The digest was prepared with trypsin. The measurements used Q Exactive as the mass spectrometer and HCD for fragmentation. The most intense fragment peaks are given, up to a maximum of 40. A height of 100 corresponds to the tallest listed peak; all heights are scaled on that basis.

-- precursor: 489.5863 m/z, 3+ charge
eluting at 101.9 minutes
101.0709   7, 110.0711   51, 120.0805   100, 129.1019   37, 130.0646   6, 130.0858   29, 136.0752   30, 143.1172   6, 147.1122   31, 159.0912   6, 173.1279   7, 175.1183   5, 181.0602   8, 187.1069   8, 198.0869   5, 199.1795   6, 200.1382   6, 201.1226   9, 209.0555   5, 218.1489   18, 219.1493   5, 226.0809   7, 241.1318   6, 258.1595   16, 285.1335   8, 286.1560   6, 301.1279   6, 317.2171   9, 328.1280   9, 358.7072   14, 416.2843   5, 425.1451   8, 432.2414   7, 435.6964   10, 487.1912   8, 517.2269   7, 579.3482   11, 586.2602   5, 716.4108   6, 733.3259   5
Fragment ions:
y1 +K: 147.11
y2 +A: 218.15
y3 +V: 317.22
y4 +V: 416.28
y5 +Y: 579.35
y6 +H: 716.41
y6++: 358.71
y7++ +F: 432.24
y1-H2O: 129.10
y1-NH3: 130.09
y2-H2O: 200.14
y2-NH3: 201.12
b2-NH3: 226.08
b4-H2O: 487.19
b5-H2O: 586.26
b6-H2O: 733.33
b7-H2O++: 435.70
b8-H2O++: 517.23
a1: 101.07
int. FH: 285.13
int. HY: 301.13
immonium H: 110.07
immonium F: 120.08
immonium Y: 136.08
Candidate: QNFDVFHYVVAK (prob. 0.99)
Theoretical neutral mass: 1465.7354 Da
Cleavages seen: 7 of 11
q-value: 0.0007
Observed mass: 1465.737 Da
Residues whose order the peaks leave open: Q1-V5